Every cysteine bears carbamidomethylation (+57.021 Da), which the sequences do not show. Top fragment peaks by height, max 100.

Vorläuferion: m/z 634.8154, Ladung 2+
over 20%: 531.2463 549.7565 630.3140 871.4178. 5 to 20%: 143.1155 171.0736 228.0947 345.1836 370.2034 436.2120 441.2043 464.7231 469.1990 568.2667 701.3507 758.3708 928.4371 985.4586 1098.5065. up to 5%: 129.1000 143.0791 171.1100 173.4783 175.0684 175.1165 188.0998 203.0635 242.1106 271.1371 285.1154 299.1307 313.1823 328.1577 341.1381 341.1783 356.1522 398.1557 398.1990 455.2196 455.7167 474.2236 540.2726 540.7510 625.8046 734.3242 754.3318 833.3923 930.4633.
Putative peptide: GLP(+15.99)GGP(+15.99)GAVGEP(+15.99)GR (likely, 75%)
Fragment ions: 549.76 -> y12 2+ | 531.25 -> y5 | 871.42 -> y9 | 630.31 -> y6 | 1098.51 -> y12 | 228.09 -> int(P(+15.99)GG) | 345.18 -> y3 | 469.20 -> int(P(+15.99)GGP(+15.99)GA) | 436.21 -> y9 2+ | 985.46 -> y11 | 928.44 -> y10 | 143.12 -> a2 | 171.07 -> int(P(+15.99)G) | 568.27 -> b7 | 464.72 -> y10 2+ | 758.37 -> y8 | 370.20 -> a5 | 701.35 -> y7 | 540.75 -> y12-H2O 2+ | 540.27 -> a7 | 143.08 -> int(P(+15.99)G-CO) | 398.20 -> b5 | 328.16 -> y3-NH3 | 171.11 -> b2 | 299.13 -> int(GP(+15.99)GA) | 285.12 -> int(GGP(+15.99)G) | 242.11 -> int(P(+15.99)GA) | 474.22 -> y4 | 313.18 -> a4 | 341.18 -> b4 | 175.12 -> y1 | 455.72 -> y10-H2O 2+ | 625.80 -> precursor-H2O 2+

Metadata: Taxonomy: Labeo rohita. Recorded for this sample: material: intestine tissue; treatment: vehicle (PBS injection); time: 48 hours post infection. Digestion enzyme: trypsin. The spectra come from Orbitrap Fusion, and fragmentation was by HCD.